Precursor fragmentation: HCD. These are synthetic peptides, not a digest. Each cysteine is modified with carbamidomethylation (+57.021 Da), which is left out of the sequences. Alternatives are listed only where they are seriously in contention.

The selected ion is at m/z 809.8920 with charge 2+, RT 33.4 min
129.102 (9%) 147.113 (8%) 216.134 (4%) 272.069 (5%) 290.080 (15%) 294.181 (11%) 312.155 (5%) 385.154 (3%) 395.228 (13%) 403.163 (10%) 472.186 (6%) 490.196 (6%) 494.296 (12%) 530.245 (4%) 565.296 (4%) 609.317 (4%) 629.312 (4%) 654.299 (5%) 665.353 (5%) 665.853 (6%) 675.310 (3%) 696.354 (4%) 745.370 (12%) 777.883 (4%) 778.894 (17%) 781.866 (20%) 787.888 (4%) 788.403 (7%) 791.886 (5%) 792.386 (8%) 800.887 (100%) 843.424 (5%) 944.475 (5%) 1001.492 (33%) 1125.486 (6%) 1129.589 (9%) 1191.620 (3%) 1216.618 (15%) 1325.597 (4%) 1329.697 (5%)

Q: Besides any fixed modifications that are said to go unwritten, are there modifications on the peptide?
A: The answer is no.

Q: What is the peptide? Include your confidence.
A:
  ECLSKGTFSDVTFK (confidence 99%)

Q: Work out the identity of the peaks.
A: y1-18 (129.102), y1 (147.113), int SK (216.134), b2-18 (272.069), b2 (290.080), y2 (294.181), b3-18 (385.154), y3 (395.228), b3 (403.163), b4-18 (472.186), b4 (490.196), y4 (494.296), y10(2+) (565.296), y5 (609.317), b12-18(2+) (654.299), y12(2+) (665.353), y12(2+) isotope (665.853), b6 (675.310), y6 (696.354), y13(2+) (745.370), prec-18(2+) (800.887), y7 (843.424), y8 (944.475), y9 (1001.492), b10 (1125.486), y10 (1129.589), y11 (1216.618), b12 (1325.597), y12 (1329.697)

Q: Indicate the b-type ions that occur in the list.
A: b2, b3, b4, b6, b10 and b12.

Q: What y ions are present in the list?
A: y1, y2, y3, y4, y5, y6, y7, y8, y9, y10, y11, y12 and y13.

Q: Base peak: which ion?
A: The annotation at m/z 800.887 is prec-18(2+), which stands for the whole peptide after loss of water.